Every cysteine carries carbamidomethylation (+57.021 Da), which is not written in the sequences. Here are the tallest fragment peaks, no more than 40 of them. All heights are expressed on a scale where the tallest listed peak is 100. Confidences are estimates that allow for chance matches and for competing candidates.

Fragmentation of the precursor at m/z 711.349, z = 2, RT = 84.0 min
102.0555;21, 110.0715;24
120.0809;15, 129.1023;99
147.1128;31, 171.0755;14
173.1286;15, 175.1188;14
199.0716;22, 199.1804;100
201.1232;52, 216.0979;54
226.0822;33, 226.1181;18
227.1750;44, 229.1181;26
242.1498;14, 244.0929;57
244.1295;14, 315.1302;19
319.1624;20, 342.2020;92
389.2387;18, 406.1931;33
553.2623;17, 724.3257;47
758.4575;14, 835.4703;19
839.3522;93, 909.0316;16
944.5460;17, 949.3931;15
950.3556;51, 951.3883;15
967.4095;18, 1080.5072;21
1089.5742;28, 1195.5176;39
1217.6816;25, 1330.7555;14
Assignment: LLDLQN[Deamidated]GNFSGDK, probability 0.99
Molecular formula: C61H96N16O23
Matched intensity: 68%
Precursor neutral mass: 1420.683 Da
Order taken from the database: G7-N8, G11-D12
Ion assignments: {"a2": 199.1804, "y1-H2O": 129.1023, "y8": 839.3522, "b3": 342.2020, "QN[Deamidated] internal": 244.0929, "QN[Deamidated]-CO internal": 216.0979, "LD-CO internal": 201.1232, "y7": 724.3257, "b2": 227.1750, "y11": 1195.5176, "y4": 406.1931, "y1": 147.1128, "LD internal": 229.1181, "y3": 319.1624, "y9": 967.4095, "y5": 553.2623, "imm(F)": 120.0809, "y9-H2O": 949.3931, "LQ internal": 242.1498, "y2-H2O": 244.1295}

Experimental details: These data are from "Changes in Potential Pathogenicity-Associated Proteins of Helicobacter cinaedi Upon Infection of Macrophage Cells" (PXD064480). The sample was prepared from Helicobacter cinaedi CCUG 18818 = ATCC BAA-847. The sample: strain: ATCC BAA-847. Protease for the digest: trypsin. Mass spectrometer: Q Exactive HF.